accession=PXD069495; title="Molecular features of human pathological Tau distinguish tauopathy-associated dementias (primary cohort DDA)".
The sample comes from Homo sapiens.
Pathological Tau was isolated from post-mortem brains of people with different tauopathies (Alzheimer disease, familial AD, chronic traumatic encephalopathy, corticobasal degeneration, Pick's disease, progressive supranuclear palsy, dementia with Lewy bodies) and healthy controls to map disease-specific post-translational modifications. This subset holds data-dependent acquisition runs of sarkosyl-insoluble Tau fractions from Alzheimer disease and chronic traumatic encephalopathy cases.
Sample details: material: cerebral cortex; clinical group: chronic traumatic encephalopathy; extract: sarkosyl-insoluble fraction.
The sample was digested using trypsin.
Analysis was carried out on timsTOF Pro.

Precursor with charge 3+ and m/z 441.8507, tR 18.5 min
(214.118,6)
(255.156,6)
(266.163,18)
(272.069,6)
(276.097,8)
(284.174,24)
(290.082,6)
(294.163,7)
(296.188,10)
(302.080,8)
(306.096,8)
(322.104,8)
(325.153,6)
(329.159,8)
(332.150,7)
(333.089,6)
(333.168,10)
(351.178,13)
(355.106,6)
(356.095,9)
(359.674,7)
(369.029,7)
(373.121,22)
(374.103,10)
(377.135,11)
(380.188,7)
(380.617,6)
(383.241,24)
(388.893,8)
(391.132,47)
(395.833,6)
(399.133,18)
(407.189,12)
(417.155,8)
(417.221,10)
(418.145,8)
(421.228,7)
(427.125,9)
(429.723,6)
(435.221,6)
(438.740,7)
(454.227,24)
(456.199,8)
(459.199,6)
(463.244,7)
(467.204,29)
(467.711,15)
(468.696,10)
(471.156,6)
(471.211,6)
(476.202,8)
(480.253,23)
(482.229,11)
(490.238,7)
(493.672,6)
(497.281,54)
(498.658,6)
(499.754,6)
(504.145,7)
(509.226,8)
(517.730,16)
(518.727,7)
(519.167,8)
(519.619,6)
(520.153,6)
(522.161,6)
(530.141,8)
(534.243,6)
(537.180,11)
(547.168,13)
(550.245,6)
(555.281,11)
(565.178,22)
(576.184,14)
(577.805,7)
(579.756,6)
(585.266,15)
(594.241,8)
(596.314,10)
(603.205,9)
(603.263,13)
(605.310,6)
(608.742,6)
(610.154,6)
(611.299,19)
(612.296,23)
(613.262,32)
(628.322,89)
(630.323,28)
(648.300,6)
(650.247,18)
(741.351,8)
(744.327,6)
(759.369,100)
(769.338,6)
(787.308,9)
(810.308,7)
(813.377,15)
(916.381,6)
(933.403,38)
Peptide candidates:
- C(+71.04)DTC(+71.04)MMNVHK | 99%
Mods: propionamide on C1 and propionamide on C4
Chemical formula: C51H86N16O17S4
Error: +4.8 ppm
Matched intensity: 48%
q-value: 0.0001
Protein: Protein kinase C beta type (PRKCB, P05771)
Location: 132-141
Organism: Homo sapiens
Observed mass: 1322.530 Da
Order not shown by the fragments: C1-D2, H9-K10
Peaks accounted for:
759.369,y6
628.322,y5
497.281,y4
391.132,b3
933.403,y7
467.204,y7²⁺
284.174,y2
383.241,y3
480.253,y4-NH3
565.178,b4
373.121,b3-H2O
611.299,y5-NH3
266.163,y2-H2O
517.730,y8²⁺
351.178,NVH internal
547.168,b4-H2O
377.135,MMN internal
537.180,a4
509.226,y8-NH3²⁺
306.096,C(+71.04)M internal
476.202,MMNV internal
380.188,y6²⁺
916.381,y7-NH3
214.118,NV internal
272.069,b2-H2O
290.082,b2